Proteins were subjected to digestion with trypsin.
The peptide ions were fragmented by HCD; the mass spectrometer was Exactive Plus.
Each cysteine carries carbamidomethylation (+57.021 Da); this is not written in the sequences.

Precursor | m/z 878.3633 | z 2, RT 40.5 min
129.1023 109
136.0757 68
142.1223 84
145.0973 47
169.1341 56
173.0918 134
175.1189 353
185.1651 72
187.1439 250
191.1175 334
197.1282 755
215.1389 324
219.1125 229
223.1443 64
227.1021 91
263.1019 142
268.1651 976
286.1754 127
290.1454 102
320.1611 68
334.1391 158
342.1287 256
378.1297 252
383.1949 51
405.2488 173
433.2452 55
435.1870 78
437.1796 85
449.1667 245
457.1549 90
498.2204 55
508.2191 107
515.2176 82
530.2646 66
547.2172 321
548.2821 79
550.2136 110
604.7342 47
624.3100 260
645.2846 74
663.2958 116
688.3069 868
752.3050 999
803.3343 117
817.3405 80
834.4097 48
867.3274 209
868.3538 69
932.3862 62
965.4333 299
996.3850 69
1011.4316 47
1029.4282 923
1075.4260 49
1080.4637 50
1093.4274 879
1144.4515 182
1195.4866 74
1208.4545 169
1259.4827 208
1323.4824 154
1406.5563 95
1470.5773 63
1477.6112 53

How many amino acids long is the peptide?
15 amino acid residues.

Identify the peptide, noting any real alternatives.
LTAFDDPEDPM(+15.99)AM(+15.99)DR - very high

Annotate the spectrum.
175.12 = y1 +R | 290.15 = y2 +D | 437.18 = y3 +M(+15.99) | 508.22 = y4 +A | 752.31 = y6 +PM(+15.99) | 867.33 = y7 +D | 996.39 = y8 +E | 1093.43 = y9 +P | 547.22 = y9^2+ | 1208.45 = y10 +D | 604.73 = y10^2+ | 1323.48 = y11 +D | 215.14 = b2 +LT | 286.18 = b3 +A | 433.25 = b4 +F | 663.30 = b6 +DD | 688.31 = y6-CH4SO | 803.33 = y7-CH4SO | 1029.43 = y9-CH4SO | 1075.43 = y9-H2O | 515.22 = y9-CH4SO^2+ | 1144.45 = y10-CH4SO | 1259.48 = y11-CH4SO | 1406.56 = y12-CH4SO | 197.13 = b2-H2O | 268.17 = b3-H2O | 530.26 = b5-H2O | 645.28 = b6-H2O | 187.14 = a2 | 405.25 = a4 | 145.10 = TA-CO internal | 173.09 = TA internal | 191.12 = AF-CO internal | 219.11 = AF internal | 227.10 = PE internal | 263.10 = FD internal | 320.16 = TAF internal | 334.14 = AFD internal | 342.13 = DPE internal | 378.13 = FDD internal | 435.19 = TAFD internal | 449.17 = AFDD internal | 457.15 = DDPE internal